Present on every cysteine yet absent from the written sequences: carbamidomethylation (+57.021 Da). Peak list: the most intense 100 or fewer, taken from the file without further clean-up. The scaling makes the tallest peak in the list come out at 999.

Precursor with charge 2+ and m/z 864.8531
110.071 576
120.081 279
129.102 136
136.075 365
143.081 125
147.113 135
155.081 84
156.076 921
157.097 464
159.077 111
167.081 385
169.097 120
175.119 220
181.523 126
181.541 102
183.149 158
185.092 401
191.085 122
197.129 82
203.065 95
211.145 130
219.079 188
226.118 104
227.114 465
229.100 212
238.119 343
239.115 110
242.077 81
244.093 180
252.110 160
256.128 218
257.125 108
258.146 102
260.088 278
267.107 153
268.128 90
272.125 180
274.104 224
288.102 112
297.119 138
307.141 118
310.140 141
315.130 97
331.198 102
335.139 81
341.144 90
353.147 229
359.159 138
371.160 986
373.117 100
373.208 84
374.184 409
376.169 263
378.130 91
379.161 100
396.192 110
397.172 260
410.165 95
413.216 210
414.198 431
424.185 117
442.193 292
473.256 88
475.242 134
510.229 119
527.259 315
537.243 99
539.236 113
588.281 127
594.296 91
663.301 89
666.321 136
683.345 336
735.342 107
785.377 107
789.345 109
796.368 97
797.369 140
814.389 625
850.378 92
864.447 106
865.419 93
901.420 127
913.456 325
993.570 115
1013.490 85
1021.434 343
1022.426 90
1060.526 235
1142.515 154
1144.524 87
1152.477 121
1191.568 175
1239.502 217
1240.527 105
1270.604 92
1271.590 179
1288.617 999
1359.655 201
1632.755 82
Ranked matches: {"VGDSMSMGNDFDVFAH": "almost certain"}
Calculated monoisotopic mass: 1727.6920 Da; Bond coverage: 13 of 15; Protein match: Protein-glutamine gamma-glutamyltransferase 2 (Tgm2, P21981); Position in protein: 479-494; Protein's organism: Mus musculus; Neutral mass: 1727.692 Da; Cleavage: one end was not made by the enzyme
Peak annotations:
y1 156.076
imm H 110.071
y2 227.114
b2 157.097
y3 374.184
y9 1021.434
imm F 120.081
internal GDS 260.088
y11 1239.502
b3 272.125
b4 359.159
a2 129.102
y5 588.281
y10 1152.477
y6 735.342
y7 850.378
internal DFD 378.130
b4-H2O 341.144
y4 473.256
internal GDS-H2O 242.077

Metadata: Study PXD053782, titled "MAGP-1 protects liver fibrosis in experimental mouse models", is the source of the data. The sample was sourced from Mus musculus. Conditions of this sample: material: liver extracellular matrix scaffold; genotype: wild type (Mfap2+/+ littermate); treatment: carbon tetrachloride (CCl4) injection; time: 8 weeks of CCl4; extract: decellularized insoluble matrix, in-solution digest. The digesting enzyme was trypsin. Instrument: LTQ Orbitrap Elite, HCD.